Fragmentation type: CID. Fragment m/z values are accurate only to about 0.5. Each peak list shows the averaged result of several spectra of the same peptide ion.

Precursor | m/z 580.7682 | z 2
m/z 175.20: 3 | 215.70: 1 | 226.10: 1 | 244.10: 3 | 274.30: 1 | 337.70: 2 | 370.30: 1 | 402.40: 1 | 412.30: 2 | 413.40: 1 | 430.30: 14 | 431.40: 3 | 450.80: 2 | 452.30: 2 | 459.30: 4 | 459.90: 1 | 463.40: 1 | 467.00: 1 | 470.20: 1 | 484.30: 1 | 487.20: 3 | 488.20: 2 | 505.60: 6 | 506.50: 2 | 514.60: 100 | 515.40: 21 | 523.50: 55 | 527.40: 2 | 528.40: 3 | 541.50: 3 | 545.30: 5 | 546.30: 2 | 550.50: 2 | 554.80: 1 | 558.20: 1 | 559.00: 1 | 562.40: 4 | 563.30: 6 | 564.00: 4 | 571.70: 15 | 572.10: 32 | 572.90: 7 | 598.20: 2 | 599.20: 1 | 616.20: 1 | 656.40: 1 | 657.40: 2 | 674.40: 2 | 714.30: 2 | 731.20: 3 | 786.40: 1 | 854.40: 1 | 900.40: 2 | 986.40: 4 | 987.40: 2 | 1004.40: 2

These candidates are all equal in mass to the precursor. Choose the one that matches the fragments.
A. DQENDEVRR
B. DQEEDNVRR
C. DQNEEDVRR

DQNEEDVRR, choice C.

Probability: 0.99
Labelled peaks: 175.20 is y1 | 244.10 is b2 | 337.70 is y5 2+ | 412.30 is y3-H2O | 430.30 is y3 | 431.40 is y3 13C | 487.20 is b4 | 514.60 is y8-H2O 2+ | 523.50 is y8 2+ | 527.40 is y4-H2O | 528.40 is y4-NH3 | 545.30 is y4 | 546.30 is y4 13C | 572.10 is precursor-H2O 2+ | 674.40 is y5 | 731.20 is b6 | 900.40 is y7-NH3 | 986.40 is b8 | 987.40 is b8 13C